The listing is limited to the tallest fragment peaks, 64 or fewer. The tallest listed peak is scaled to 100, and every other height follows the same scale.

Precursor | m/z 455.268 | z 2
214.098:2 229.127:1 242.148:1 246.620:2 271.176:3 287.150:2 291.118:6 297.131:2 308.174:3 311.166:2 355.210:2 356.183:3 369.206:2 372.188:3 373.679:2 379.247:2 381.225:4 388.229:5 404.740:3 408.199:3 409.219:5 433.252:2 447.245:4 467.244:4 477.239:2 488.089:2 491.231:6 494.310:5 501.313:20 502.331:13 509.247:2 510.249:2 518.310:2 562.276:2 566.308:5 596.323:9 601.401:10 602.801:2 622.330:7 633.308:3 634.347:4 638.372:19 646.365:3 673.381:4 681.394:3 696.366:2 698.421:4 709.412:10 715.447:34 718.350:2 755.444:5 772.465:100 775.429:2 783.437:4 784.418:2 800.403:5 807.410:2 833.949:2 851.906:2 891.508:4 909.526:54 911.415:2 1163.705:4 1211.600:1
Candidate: HGNVTLLR [near certain]
Mods: none
Explained intensity: 58%
Cleavages seen: 6 of 7
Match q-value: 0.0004
From protein: Fatty acid synthase (Fasn, P19096)
Location: 2433-2440
Measured neutral mass: 908.521 Da
Order not shown by the fragments: L7-R8
Fragment matches: [(271.176, "y(2)-NH3"), (291.118, "b(3)-H2O"), (372.188, "int(GNVT)"), (408.199, "b(4)"), (491.231, "b(5)-H2O"), (502.331, "y(4)"), (509.247, "b(5)"), (601.401, "y(5)"), (622.330, "b(6)"), (698.421, "y(6)-NH3"), (715.447, "y(6)"), (755.444, "y(7)-NH3"), (772.465, "y(7)"), (909.526, "p")]

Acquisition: The biological source of the sample is Mus musculus. The sample: treatment: proximity-dependent biotinylation of Lima1 interactors; extract: anti-biotin antibody enrichment of biotinylated peptides. The protease used was trypsin. Acquisition was done on timsTOF Pro. These are deconvoluted peaks, so an ion of higher charge, the precursor included, can appear at its 1+ m/z.